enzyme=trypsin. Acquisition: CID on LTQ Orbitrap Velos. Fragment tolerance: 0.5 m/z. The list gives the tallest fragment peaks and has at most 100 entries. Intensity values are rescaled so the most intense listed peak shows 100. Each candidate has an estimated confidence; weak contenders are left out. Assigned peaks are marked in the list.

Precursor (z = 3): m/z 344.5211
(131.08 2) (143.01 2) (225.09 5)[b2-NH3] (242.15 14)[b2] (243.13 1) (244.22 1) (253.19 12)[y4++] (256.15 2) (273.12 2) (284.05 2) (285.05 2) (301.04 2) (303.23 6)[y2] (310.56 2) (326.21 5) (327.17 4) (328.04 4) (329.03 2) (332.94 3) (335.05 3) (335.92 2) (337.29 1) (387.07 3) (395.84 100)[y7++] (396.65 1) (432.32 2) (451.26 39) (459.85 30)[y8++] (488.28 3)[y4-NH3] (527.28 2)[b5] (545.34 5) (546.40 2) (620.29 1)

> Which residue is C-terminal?
Arginine [R].

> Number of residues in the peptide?
Residue count: 9.

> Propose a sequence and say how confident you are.
IQVADSDKR 99%

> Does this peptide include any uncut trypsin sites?
Cleavage was missed after K8, for a total of 1.